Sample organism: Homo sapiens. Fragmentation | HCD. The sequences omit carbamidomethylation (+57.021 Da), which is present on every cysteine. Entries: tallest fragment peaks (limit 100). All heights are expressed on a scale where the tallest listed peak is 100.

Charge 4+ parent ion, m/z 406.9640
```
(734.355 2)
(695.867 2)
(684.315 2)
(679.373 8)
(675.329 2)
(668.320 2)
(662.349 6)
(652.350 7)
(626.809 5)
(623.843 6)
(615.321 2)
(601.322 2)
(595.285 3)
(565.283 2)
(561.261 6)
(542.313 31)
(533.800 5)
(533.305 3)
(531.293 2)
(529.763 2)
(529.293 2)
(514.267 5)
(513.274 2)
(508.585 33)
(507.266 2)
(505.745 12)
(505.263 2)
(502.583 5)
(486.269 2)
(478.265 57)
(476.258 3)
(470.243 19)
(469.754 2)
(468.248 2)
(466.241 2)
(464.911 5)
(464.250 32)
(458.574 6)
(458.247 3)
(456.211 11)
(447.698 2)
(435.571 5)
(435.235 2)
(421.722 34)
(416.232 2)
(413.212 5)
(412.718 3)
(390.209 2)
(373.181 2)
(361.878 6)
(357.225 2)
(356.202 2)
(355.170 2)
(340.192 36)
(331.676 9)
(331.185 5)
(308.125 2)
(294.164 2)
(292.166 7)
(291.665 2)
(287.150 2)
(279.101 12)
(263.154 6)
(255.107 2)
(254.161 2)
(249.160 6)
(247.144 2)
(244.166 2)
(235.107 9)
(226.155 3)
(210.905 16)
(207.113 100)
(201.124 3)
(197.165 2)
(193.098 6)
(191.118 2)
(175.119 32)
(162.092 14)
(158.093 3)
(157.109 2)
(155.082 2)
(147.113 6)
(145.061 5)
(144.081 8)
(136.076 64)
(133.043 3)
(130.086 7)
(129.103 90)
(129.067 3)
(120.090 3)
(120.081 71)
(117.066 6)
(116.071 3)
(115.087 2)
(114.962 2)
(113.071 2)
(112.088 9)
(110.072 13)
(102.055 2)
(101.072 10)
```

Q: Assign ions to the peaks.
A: 110.072 -> H immonium, 112.088 -> R-NH3 immonium, 117.066 -> internal SG-CO, 120.081 -> F immonium, 130.086 -> y3^3, 136.076 -> Y immonium, 145.061 -> internal SG, 155.082 -> internal PG, 157.109 -> y1-H2O, 158.093 -> y1-NH3, 175.119 -> y1, 207.113 -> a2, 235.107 -> b2, 263.154 -> y4^2, 291.665 -> y5^2, 292.166 -> internal YK, 308.125 -> internal SGY, 331.676 -> y6-NH3^2, 340.192 -> y6^2, 361.878 -> y9^3, 413.212 -> b11^3, 416.232 -> y10^3, 421.722 -> y7^2, 435.235 -> y11^3, 464.250 -> y12^3, 469.754 -> y8-NH3^2, 478.265 -> y8^2, 505.263 -> internal PGHGR, 513.274 -> y13^3, 533.800 -> y9-NH3^2, 542.313 -> y9^2, 615.321 -> y10-NH3^2, 623.843 -> y10^2, 652.350 -> y11^2, 662.349 -> y6-NH3, 679.373 -> y6, 695.867 -> y12^2

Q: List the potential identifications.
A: SFSGYKIYPGHGRR [almost certain]

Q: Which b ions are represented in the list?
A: b2 and b11.